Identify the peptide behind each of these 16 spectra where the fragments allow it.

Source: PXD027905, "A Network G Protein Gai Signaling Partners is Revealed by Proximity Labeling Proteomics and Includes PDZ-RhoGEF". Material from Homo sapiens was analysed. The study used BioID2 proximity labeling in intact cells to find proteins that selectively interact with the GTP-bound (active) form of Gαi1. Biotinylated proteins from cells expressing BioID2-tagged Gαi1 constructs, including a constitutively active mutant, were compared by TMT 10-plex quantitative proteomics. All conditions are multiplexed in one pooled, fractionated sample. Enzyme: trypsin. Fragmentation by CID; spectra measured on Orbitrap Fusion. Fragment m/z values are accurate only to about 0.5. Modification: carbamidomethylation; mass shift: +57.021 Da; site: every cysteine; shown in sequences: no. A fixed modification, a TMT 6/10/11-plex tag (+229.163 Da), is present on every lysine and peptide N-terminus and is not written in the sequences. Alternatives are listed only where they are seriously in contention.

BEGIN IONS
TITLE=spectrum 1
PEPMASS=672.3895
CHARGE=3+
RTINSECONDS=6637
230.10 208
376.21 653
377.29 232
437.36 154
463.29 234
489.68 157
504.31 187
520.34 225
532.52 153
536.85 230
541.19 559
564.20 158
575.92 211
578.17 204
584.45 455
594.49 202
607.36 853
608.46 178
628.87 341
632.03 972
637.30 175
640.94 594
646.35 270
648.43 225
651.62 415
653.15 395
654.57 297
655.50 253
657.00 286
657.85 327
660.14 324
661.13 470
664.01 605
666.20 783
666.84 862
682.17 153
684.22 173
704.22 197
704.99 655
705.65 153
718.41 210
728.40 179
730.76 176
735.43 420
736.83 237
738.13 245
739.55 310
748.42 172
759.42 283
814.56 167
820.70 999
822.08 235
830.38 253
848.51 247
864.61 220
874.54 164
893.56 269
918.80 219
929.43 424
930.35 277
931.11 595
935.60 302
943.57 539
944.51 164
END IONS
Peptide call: VITTDALHSLQSGSK - near certain
Explained peaks:
m/z 820.70: b14(2+)
m/z 607.36: y4
m/z 704.99: b11(2+)
m/z 376.21: y1
m/z 640.94: b10(2+)
m/z 541.19: b8(2+)
m/z 943.57: b7
m/z 584.45: b9(2+)
m/z 735.43: y5
m/z 628.87: y10(2+)
m/z 935.60: y7
m/z 759.42: b5
m/z 848.51: y6
m/z 736.83: y12(2+)
m/z 463.29: y2
m/z 377.29: y1 13C
m/z 536.85: y8(2+)
m/z 520.34: y3
m/z 718.41: y5-NH3
m/z 608.46: y4 13C
m/z 748.42: b12(2+)
m/z 944.51: b7 13C

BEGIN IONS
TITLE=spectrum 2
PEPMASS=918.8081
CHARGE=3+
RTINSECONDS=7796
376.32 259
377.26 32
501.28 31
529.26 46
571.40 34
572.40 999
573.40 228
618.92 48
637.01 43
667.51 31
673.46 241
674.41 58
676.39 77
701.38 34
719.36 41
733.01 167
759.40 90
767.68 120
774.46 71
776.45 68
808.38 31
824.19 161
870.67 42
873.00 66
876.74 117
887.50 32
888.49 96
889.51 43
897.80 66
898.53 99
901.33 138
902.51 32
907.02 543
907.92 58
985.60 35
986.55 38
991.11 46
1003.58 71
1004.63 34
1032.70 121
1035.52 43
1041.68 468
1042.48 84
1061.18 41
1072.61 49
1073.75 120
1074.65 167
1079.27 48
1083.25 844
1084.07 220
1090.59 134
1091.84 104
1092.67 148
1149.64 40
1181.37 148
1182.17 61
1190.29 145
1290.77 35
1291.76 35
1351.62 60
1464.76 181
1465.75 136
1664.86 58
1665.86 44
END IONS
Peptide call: EVATEEFNSDISLSDNTTPVK - near certain
Explained peaks:
m/z 572.40: y3
m/z 1083.25: b18-H2O(2+)
m/z 1041.68: b17(2+)
m/z 376.32: y1
m/z 673.46: y4
m/z 573.40: y3 13C
m/z 1464.76: b11
m/z 733.01: b11(2+)
m/z 824.19: b13-H2O(2+)
m/z 1181.37: b20-H2O(2+)
m/z 1190.29: b20(2+) or y20-NH3(2+)
m/z 1465.75: b11 13C
m/z 1090.59: y8
m/z 1032.70: b17-H2O(2+)
m/z 767.68: b12-H2O(2+)
m/z 876.74: b14(2+)
m/z 1091.84: b18(2+)
m/z 888.49: b6 or y6
m/z 759.40: b5
m/z 676.39: b10(2+)
m/z 774.46: y5
m/z 1003.58: y7
m/z 776.45: b12(2+)
m/z 1351.62: b10
m/z 674.41: y4 13C
m/z 1664.86: b13
m/z 1072.61: y8-H2O
m/z 529.26: b3
m/z 991.11: b16(2+)
m/z 1665.86: b13 13C
m/z 1035.52: b7
m/z 637.01: y10-H2O(2+)
m/z 1149.64: b8
m/z 986.55: y7-NH3
m/z 1291.76: y10 13C
m/z 1290.77: y10
m/z 985.60: y7-H2O
m/z 1004.63: y7 13C
m/z 377.26: y1 13C
m/z 667.51: b10-H2O(2+)
m/z 501.28: a3

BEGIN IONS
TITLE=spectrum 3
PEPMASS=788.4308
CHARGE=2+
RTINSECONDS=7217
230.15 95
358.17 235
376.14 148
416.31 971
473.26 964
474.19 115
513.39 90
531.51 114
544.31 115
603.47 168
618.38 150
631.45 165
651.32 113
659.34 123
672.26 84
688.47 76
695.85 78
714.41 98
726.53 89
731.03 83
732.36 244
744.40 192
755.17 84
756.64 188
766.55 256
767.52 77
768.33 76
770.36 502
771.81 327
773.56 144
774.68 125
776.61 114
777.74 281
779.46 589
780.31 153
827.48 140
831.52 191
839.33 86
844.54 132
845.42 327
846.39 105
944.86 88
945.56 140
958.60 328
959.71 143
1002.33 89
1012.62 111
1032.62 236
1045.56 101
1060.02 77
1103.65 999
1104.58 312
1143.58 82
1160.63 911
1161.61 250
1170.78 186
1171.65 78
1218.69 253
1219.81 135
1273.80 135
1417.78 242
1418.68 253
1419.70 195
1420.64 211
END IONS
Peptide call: QDASTLISDLQR - near certain
Explained peaks:
m/z 1103.65: y10
m/z 416.31: y3
m/z 473.26: b2
m/z 1160.63: b9
m/z 779.46: parent-H2O(2+)
m/z 958.60: b7
m/z 845.42: b6
m/z 1104.58: y10 13C
m/z 1218.69: y11
m/z 1161.61: b9 13C
m/z 732.36: b5
m/z 1032.62: y9
m/z 358.17: b1
m/z 631.45: b4
m/z 618.38: y5
m/z 959.71: b7 13C
m/z 945.56: y8
m/z 827.48: b6-H2O or y7-NH3
m/z 1273.80: b10
m/z 1219.81: y11 13C
m/z 844.54: y7
m/z 474.19: b2 13C
m/z 544.31: b3
m/z 846.39: b6 13C
m/z 1045.56: b8
m/z 714.41: b5-H2O or y6-NH3
m/z 513.39: y4-H2O
m/z 1143.58: b9-NH3

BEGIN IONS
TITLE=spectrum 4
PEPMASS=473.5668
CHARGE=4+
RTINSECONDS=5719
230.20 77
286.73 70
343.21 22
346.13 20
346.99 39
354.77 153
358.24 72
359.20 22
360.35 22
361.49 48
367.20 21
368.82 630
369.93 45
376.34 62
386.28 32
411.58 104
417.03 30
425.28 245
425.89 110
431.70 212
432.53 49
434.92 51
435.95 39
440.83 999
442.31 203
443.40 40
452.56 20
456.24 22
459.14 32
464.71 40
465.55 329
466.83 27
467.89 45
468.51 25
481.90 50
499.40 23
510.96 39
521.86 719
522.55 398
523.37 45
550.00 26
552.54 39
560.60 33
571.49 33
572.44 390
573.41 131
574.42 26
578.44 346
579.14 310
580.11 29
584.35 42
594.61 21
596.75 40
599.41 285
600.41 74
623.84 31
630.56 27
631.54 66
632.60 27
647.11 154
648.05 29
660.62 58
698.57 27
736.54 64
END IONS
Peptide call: QLQHLLKPVK - near certain
Explained peaks:
m/z 440.83: b7(3+)
m/z 521.86: y5(2+)
m/z 368.82: b4(2+)
m/z 572.44: y3
m/z 578.44: y6(2+)
m/z 465.55: y4(2+)
m/z 599.41: b3
m/z 425.28: b5(2+)
m/z 431.70: y7(3+)
m/z 647.11: y7(2+)
m/z 573.41: y3 13C
m/z 600.41: b3 13C
m/z 358.24: b1
m/z 736.54: b4
m/z 376.34: y1
m/z 359.20: b1 13C

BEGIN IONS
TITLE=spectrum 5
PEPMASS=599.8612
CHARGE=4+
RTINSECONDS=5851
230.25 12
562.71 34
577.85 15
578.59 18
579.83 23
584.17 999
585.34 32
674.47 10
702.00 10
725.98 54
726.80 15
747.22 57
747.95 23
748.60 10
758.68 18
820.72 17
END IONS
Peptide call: FKM(+15.99)PEMSIKPQK - toss-up; FKMPEM(+15.99)SIKPQK - long shot
The peaks do not settle the modification site.
Explained peaks (first sequence):
m/z 579.83: y6(2+)

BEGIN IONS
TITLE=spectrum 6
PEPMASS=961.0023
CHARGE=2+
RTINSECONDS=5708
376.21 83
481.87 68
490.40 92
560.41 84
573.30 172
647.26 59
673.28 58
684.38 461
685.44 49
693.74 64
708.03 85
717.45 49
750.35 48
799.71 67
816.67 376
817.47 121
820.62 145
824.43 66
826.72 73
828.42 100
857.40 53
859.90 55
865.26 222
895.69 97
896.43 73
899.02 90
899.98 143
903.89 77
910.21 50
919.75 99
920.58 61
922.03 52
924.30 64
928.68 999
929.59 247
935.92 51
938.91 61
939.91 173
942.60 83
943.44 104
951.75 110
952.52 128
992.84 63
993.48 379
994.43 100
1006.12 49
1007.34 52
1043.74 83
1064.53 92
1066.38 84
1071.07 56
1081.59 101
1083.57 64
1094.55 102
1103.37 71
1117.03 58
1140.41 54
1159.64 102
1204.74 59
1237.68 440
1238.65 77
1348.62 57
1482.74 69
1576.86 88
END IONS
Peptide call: DGGPQPPDAPQLVSSAR - very likely
Explained peaks:
m/z 928.68: y9
m/z 684.38: b5
m/z 1237.68: y12
m/z 993.48: b8
m/z 929.59: y9 13C
m/z 994.43: b8 13C
m/z 1064.53: b9
m/z 1576.86: y16
m/z 1043.74: y10
m/z 1238.65: y12 13C
m/z 1348.62: y13-NH3
m/z 857.40: y8
m/z 685.44: b5 13C

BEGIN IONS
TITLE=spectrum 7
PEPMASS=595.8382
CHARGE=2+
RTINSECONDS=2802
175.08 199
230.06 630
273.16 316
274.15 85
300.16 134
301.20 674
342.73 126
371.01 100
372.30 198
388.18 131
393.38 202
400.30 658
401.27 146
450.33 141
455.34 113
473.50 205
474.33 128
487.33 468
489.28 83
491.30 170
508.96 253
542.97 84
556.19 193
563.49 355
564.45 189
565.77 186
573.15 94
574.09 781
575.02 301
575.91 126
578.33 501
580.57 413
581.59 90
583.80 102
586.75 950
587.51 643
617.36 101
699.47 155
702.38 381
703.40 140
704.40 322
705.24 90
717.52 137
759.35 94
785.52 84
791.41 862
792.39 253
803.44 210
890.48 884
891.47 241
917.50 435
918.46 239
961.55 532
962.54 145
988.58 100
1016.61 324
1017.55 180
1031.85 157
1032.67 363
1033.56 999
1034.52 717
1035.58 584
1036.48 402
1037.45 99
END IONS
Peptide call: AVSSQTNVR - near certain
Explained peaks:
m/z 586.75: parent-H2O(2+)
m/z 890.48: y8
m/z 791.41: y7
m/z 301.20: b1
m/z 400.30: b2
m/z 487.33: b3
m/z 917.50: b7
m/z 702.38: b5
m/z 1016.61: b8
m/z 704.40: y6
m/z 273.16: a1
m/z 792.39: y7 13C
m/z 891.47: y8 13C
m/z 918.46: b7 13C
m/z 803.44: b6
m/z 175.08: y1
m/z 372.30: a2
m/z 1017.55: b8 13C
m/z 401.27: b2 13C
m/z 703.40: b5 13C
m/z 388.18: y3
m/z 617.36: y5
m/z 988.58: a8
m/z 705.24: y6 13C
m/z 274.15: y2
m/z 785.52: b6-H2O
m/z 489.28: y4

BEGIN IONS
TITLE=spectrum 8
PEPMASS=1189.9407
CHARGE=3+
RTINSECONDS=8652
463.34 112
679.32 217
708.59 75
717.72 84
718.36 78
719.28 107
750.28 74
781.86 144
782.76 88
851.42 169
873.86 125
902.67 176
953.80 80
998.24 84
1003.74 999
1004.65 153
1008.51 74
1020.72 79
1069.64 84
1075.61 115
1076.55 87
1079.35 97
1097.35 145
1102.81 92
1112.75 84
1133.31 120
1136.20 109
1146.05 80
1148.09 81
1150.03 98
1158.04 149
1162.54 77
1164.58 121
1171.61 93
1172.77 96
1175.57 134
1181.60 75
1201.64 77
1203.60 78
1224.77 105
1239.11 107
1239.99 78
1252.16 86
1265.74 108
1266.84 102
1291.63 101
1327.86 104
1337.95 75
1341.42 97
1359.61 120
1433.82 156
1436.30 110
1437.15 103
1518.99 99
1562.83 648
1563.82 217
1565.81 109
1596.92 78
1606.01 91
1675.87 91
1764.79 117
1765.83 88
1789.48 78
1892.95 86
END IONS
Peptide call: EFLVSGSNVEAAMSLQLPEADAEVTASESK - very likely
Explained peaks:
m/z 1003.74: b17(2+)
m/z 1562.83: y13
m/z 1563.82: y13 13C
m/z 679.32: y4
m/z 902.67: y15(2+)
m/z 851.42: y6
m/z 1433.82: b12
m/z 781.86: y13(2+)
m/z 1359.61: b24(2+)
m/z 1764.79: b15
m/z 463.34: y2
m/z 1436.30: b26-H2O(2+)
m/z 1265.74: y10
m/z 1266.84: y10 13C
m/z 1291.63: b10
m/z 1675.87: y14
m/z 1765.83: b15 13C
m/z 1892.95: b16
m/z 718.36: b4
m/z 1203.60: y21(2+)
m/z 1162.54: b9
m/z 750.28: y5

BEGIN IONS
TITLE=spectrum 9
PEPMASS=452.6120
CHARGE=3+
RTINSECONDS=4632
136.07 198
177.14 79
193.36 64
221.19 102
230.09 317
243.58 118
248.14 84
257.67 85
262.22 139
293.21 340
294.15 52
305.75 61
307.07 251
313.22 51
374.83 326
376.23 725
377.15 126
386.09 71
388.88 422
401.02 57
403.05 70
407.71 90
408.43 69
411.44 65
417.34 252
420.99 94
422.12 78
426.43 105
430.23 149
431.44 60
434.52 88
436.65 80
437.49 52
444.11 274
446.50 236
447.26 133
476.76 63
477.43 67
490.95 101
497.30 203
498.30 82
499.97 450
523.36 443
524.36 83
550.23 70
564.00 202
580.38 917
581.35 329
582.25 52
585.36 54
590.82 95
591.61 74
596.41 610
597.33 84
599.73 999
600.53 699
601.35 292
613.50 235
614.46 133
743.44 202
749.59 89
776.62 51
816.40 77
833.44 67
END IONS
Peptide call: RGAVYGFK - near certain
Explained peaks:
m/z 580.38: y3
m/z 376.23: y1
m/z 523.36: y2
m/z 388.88: b5(2+)
m/z 581.35: y3 13C
m/z 417.34: b6(2+)
m/z 307.07: b4(2+)
m/z 613.50: b4
m/z 497.30: b3-NH3
m/z 743.44: y4
m/z 136.07: imm Y
m/z 262.22: y2(2+)
m/z 377.15: y1 13C
m/z 490.95: b7(2+)
m/z 257.67: b3(2+)
m/z 524.36: y2 13C
m/z 498.30: b3-NH3 13C
m/z 408.43: b6-H2O(2+)
m/z 833.44: b6
m/z 776.62: b5

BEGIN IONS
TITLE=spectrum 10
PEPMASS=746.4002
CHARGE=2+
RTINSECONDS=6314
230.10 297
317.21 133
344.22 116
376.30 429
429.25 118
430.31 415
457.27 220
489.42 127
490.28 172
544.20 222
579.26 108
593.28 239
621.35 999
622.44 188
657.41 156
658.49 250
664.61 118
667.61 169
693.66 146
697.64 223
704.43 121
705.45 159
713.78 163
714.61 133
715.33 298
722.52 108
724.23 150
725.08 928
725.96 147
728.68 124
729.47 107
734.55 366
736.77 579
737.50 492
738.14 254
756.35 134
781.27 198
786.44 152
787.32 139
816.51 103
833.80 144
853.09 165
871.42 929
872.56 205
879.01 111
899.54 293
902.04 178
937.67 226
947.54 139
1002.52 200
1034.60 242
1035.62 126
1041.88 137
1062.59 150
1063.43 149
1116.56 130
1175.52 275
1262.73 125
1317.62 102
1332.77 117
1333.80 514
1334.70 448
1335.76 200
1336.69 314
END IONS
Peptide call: SLYYDMNK - near certain
Explained peaks:
m/z 621.35: y3
m/z 871.42: b5
m/z 737.50: parent-H2O(2+)
m/z 376.30: y1
m/z 430.31: b2
m/z 899.54: y5
m/z 1175.52: y7
m/z 593.28: b3
m/z 872.56: b5 13C
m/z 1002.52: b6
m/z 622.44: y3 13C
m/z 490.28: y2
m/z 1062.59: y6
m/z 756.35: b4
m/z 317.21: b1
m/z 1116.56: b7

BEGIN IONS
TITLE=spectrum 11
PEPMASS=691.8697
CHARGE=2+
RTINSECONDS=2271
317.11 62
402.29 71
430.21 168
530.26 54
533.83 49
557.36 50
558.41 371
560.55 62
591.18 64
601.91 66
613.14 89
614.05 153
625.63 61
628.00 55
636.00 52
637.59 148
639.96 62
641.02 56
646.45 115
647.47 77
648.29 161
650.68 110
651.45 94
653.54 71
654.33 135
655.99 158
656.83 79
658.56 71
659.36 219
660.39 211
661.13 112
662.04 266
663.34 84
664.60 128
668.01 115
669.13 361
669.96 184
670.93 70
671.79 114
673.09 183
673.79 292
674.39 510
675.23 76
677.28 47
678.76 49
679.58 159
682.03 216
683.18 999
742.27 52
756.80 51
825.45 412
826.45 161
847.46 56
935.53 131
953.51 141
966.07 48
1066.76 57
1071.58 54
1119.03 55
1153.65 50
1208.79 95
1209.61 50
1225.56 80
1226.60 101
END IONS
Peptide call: SLQPSSQNHR - very likely
Explained peaks:
m/z 683.18: parent-H2O(2+)
m/z 825.45: y7
m/z 558.41: b3
m/z 430.21: b2
m/z 826.45: y7 13C
m/z 637.59: b4-H2O
m/z 953.51: y8
m/z 935.53: y8-H2O
m/z 1208.79: b9
m/z 402.29: a2
m/z 317.11: b1
m/z 1066.76: y9
m/z 1071.58: b8
m/z 530.26: a3
m/z 1209.61: b9 13C
m/z 533.83: y9(2+)

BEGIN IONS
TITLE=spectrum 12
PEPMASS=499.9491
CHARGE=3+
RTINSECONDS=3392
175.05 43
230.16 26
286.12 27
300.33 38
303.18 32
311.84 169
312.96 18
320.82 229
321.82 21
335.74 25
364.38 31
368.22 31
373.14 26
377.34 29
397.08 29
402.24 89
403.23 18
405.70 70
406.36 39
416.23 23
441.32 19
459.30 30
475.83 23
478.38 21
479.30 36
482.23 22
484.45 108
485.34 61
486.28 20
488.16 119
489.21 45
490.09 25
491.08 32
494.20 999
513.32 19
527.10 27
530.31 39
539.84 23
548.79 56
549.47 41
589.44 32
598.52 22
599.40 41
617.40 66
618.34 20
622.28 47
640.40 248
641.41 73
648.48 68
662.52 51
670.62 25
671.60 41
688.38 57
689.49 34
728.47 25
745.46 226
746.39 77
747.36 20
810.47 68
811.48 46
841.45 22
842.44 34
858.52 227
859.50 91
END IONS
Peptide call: SVNSAGLHTVQR - near certain
Explained peaks:
m/z 494.20: parent-H2O(3+)
m/z 640.40: y5
m/z 320.82: y5(2+)
m/z 858.52: b7
m/z 745.46: b6
m/z 859.50: b7 13C
m/z 402.24: y3
m/z 746.39: b6 13C
m/z 641.41: y5 13C
m/z 405.70: y7(2+)
m/z 810.47: y7
m/z 617.40: b4
m/z 688.38: b5
m/z 548.79: b9(2+)
m/z 175.05: y1
m/z 530.31: b3
m/z 303.18: y2
m/z 377.34: y6(2+)
m/z 416.23: b2
m/z 618.34: b4 13C
m/z 403.23: y3 13C

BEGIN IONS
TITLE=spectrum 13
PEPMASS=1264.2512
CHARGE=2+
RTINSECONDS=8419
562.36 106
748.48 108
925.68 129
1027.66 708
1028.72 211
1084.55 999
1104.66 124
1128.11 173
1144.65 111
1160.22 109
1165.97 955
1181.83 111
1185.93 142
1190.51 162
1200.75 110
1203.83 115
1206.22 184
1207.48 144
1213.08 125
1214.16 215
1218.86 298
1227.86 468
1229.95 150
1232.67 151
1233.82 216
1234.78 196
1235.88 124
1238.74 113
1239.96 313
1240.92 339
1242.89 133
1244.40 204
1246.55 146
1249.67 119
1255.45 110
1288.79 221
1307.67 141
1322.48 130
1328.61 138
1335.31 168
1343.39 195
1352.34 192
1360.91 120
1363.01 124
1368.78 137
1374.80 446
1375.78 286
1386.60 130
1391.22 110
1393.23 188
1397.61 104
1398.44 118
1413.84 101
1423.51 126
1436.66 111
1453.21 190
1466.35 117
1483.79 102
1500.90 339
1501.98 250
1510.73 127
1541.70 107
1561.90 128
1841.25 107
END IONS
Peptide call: MPVIKPDIANWELSVK - very likely
Explained peaks:
m/z 1084.55: y15(2+)
m/z 1027.66: b5
m/z 1500.90: y11
m/z 1239.96: b7
m/z 1501.98: y11 13C
m/z 1288.79: y9
m/z 1028.72: b5 13C
m/z 1104.66: y7
m/z 1255.45: parent-H2O(2+)
m/z 562.36: y3
m/z 1483.79: y11-NH3

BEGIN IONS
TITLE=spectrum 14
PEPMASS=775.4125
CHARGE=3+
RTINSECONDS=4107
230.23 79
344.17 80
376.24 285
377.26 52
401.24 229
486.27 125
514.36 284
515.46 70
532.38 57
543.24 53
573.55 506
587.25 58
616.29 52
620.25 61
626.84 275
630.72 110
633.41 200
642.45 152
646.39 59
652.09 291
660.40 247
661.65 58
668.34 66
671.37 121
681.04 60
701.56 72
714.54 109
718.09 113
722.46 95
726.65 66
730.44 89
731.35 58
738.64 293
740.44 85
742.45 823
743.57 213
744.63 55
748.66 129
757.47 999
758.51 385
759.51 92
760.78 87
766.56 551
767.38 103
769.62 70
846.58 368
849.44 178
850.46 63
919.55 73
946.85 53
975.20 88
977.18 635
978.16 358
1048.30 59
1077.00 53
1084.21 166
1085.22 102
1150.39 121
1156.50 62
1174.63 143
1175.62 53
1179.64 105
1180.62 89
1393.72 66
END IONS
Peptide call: SVAGKEDNTDTDQEK - near certain
Explained peaks:
m/z 573.55: b7(2+)
m/z 846.58: b12(2+)
m/z 738.64: b10(2+)
m/z 376.24: y1
m/z 633.41: y3
m/z 849.44: y5
m/z 748.66: y4
m/z 630.72: b8(2+)
m/z 1179.64: y8
m/z 1180.62: y8 13C
m/z 730.44: y4-H2O
m/z 975.20: b14(2+)
m/z 919.55: y12(2+)
m/z 769.62: parent-H2O(3+)
m/z 850.46: y5 13C
m/z 681.04: b9(2+)
m/z 616.29: y3-NH3
m/z 377.26: y1 13C

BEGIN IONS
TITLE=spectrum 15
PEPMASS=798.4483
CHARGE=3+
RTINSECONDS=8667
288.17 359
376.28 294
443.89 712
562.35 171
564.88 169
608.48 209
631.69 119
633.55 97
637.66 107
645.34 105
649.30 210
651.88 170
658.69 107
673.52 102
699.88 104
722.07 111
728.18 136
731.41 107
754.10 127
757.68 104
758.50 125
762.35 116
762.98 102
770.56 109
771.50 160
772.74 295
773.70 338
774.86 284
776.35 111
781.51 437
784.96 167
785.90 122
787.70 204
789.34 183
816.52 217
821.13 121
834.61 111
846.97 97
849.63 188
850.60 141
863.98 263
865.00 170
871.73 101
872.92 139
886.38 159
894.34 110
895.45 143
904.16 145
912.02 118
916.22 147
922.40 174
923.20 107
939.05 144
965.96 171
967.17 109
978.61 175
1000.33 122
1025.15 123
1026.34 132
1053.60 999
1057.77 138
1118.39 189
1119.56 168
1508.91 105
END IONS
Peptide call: SKPDLESSLESLVFDLR - near certain
Explained peaks:
m/z 1053.60: b15(2+)
m/z 443.89: b4(2+)
m/z 288.17: y2
m/z 863.98: b12-H2O(2+)
m/z 816.52: b11(2+)
m/z 649.30: y5
m/z 608.48: b7(2+)
m/z 849.63: y7
m/z 978.61: y8
m/z 922.40: b13(2+)
m/z 651.88: b8(2+)
m/z 564.88: b6(2+)
m/z 771.50: b3
m/z 886.38: b4
m/z 872.92: b12(2+)
m/z 762.35: y6
m/z 633.55: y11(2+)

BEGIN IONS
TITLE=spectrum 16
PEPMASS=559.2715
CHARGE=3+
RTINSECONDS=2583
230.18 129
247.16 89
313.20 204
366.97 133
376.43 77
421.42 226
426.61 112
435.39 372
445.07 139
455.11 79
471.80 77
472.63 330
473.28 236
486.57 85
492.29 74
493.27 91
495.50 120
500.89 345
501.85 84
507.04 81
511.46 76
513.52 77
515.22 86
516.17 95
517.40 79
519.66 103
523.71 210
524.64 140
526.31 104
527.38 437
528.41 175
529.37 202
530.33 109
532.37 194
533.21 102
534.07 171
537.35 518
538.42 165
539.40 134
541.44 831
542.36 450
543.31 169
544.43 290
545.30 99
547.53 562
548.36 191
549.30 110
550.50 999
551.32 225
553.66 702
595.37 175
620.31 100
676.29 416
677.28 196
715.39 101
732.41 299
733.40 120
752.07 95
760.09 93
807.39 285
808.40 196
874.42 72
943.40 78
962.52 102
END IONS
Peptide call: GPPNHHMGPMSER - very likely
Explained peaks:
m/z 541.44: y9(2+)
m/z 553.66: parent-H2O(3+)
m/z 676.29: y6
m/z 435.39: b6(2+)
m/z 500.89: b7(2+)
m/z 472.63: y8(2+)
m/z 732.41: b5
m/z 807.39: y7
m/z 529.37: b8(2+)
m/z 677.28: y6 13C
m/z 595.37: b4
m/z 366.97: b5(2+)
m/z 733.40: b5 13C
m/z 715.39: b5-NH3